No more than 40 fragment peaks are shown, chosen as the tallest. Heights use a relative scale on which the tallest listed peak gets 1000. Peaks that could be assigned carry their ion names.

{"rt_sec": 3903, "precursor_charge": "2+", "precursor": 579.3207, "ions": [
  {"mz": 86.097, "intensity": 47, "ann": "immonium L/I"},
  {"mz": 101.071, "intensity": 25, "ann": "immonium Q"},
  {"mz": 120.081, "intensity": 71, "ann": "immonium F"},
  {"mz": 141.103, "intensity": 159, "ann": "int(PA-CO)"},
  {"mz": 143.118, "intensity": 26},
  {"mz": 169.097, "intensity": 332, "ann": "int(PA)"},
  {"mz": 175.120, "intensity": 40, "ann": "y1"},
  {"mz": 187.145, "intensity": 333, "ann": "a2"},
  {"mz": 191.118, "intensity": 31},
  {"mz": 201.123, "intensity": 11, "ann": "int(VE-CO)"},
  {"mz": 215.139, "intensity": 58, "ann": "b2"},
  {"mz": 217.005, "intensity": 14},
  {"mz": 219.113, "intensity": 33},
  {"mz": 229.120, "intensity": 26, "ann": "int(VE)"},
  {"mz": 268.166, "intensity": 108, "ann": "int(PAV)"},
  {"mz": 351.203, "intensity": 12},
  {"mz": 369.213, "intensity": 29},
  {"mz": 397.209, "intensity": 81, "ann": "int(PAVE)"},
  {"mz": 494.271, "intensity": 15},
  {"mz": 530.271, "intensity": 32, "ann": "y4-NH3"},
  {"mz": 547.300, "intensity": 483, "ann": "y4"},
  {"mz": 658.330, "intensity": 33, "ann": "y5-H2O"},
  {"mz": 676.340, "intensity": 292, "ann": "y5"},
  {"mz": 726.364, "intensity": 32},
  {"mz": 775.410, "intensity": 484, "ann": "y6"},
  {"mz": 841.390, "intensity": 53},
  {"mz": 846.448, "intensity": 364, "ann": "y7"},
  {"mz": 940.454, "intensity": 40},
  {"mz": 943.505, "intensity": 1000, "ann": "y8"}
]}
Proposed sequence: TLPAVEPFQR
P(correct): 99%
PTMs: none
Formula: C53H84N14O15
Explained intensity: 93%
Cleavages seen: 6 of 9
Protein match: DNA-directed RNA polymerases I and III subunit RPAC2 (POLR1D, P0DPB6)
Precursor neutral mass: 1156.627 Da
Order taken from the database: T1-L2, P7-Q9

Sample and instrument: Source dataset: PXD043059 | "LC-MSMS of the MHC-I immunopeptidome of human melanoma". The origin of the sample is Homo sapiens. The sample: extract: MHC class I immunoprecipitated peptides. Measurement was carried out with no protease digestion. Acquisition was done on orbitrap.